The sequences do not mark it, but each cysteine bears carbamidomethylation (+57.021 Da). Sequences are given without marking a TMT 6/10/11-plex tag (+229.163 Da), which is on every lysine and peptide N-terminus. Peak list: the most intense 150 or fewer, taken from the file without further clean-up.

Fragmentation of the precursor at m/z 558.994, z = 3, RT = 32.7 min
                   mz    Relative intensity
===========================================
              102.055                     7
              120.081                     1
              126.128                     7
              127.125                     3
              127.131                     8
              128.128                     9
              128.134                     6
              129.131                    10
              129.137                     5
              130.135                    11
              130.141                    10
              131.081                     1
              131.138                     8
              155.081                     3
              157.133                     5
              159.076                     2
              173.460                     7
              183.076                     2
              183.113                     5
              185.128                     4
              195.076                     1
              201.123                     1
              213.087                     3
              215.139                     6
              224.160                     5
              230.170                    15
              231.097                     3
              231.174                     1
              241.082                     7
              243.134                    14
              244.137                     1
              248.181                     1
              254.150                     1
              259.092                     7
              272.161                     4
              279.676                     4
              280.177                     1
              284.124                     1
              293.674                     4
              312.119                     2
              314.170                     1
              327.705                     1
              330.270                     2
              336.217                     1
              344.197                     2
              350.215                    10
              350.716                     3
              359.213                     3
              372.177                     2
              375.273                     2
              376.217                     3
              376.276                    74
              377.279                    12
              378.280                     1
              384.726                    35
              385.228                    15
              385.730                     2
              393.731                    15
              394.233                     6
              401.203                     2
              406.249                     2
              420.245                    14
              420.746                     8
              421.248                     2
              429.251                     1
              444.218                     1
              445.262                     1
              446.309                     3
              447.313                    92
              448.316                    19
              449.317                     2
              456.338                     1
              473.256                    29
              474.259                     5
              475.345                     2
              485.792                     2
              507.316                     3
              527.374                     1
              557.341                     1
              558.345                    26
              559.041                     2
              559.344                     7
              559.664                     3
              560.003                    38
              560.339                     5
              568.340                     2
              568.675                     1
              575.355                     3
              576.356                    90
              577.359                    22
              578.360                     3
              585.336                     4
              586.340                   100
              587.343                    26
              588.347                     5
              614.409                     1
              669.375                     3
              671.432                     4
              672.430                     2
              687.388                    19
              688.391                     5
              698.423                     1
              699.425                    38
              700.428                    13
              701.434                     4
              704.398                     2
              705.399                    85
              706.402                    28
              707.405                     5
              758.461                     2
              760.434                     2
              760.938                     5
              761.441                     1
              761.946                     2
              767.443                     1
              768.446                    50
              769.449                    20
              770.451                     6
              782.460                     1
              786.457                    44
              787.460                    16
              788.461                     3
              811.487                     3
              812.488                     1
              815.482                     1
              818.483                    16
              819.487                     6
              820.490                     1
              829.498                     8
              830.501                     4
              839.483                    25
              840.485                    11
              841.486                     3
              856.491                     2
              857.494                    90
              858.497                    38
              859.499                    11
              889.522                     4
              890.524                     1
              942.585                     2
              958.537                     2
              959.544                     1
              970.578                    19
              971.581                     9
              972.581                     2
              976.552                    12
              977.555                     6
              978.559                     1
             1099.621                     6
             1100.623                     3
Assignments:
m/z 376.28: y1 +K
m/z 447.31: y2 +A
m/z 224.16: y2++
m/z 576.36: y3 +E
m/z 705.40: y4 +E
m/z 818.48: y5 +L
m/z 889.52: y6 +A
m/z 445.26: y6++
m/z 976.55: y7 +S
m/z 359.21: b1 +E
m/z 473.26: b2 +N
m/z 586.34: b3 +L
m/z 699.43: b4 +I
m/z 786.46: b5 +S
m/z 857.49: b6 +A
m/z 970.58: b7 +L
m/z 1099.62: b8 +E
m/z 558.35: y3-H2O
m/z 279.68: y3-H2O++
m/z 687.39: y4-H2O
m/z 344.20: y4-H2O++
m/z 958.54: y7-H2O
m/z 768.45: b5-H2O
m/z 839.48: b6-H2O
m/z 671.43: a4
m/z 758.46: a5
m/z 829.50: a6
m/z 942.59: a7
m/z 131.08: int(SA-CO)
m/z 157.13: int(AL-CO)
m/z 159.08: int(SA)
m/z 183.11: int(IS-H2O)
m/z 185.13: int(AL)
m/z 201.12: int(IS)
m/z 215.14: int(LE-CO)
m/z 231.10: int(EE-CO)
m/z 241.08: int(EE-H2O)
m/z 243.13: int(LE)
m/z 254.15: int(ISA-H2O)
m/z 259.09: int(EE)
m/z 272.16: int(ISA)
m/z 314.17: int(ALE)
m/z 372.18: int(LEE)
m/z 401.20: int(SALE)
m/z 102.06: E immonium
m/z 230.17: tag ion
m/z 126.13: reporter ion
m/z 127.13: reporter ion
m/z 127.13: reporter ion
m/z 128.13: reporter ion
m/z 128.13: reporter ion
m/z 129.13: reporter ion
m/z 129.14: reporter ion
m/z 130.14: reporter ion
m/z 130.14: reporter ion
m/z 131.14: reporter ion
m/z 231.17: tag ion isotope
m/z 244.14: int(LE) isotope
m/z 280.18: y3-H2O++ isotope
m/z 377.28: y1 isotope
m/z 378.28: y1 2nd isotope
m/z 448.32: y2 isotope
m/z 449.32: y2 2nd isotope
m/z 474.26: b2 isotope
m/z 559.34: y3-H2O isotope
m/z 577.36: y3 isotope
m/z 578.36: y3 2nd isotope
m/z 587.34: b3 isotope
m/z 588.35: b3 2nd isotope
m/z 672.43: a4 isotope
m/z 688.39: y4-H2O isotope
m/z 700.43: b4 isotope
m/z 701.43: b4 2nd isotope
m/z 706.40: y4 isotope
m/z 707.41: y4 2nd isotope
m/z 769.45: b5-H2O isotope
m/z 770.45: b5-H2O 2nd isotope
m/z 787.46: b5 isotope
m/z 788.46: b5 2nd isotope
m/z 819.49: y5 isotope
m/z 820.49: y5 2nd isotope
m/z 830.50: a6 isotope
m/z 840.49: b6-H2O isotope
m/z 841.49: b6-H2O 2nd isotope
m/z 858.50: b6 isotope
m/z 859.50: b6 2nd isotope
m/z 890.52: y6 isotope
m/z 959.54: y7-H2O isotope
m/z 971.58: b7 isotope
m/z 972.58: b7 2nd isotope
m/z 977.56: y7 isotope
m/z 978.56: y7 2nd isotope
m/z 1100.62: b8 isotope
What it could be:
#1 ENLISALEEAK - secure
Modifications: only the fixed ones | Formula: C68[13C]8H129N15[15N]2O24 | Matched intensity: 84% | Backbone bonds with an ion: 10 of 10 | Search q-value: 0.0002 | Source protein: Trifunctional purine biosynthetic protein adenosine-3 (GART, P22102) | Protein positions: 394-404 | Species: Homo sapiens | Order not shown by the fragments: none

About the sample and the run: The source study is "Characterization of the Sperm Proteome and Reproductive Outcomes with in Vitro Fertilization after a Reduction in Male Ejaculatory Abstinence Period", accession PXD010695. Species: Homo sapiens. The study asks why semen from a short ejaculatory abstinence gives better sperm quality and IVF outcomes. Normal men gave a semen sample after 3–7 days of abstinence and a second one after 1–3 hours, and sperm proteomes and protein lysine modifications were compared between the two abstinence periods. Enzymatic digestion was performed using trypsin. Peptides were fragmented with HCD and the spectra were recorded on Orbitrap Fusion.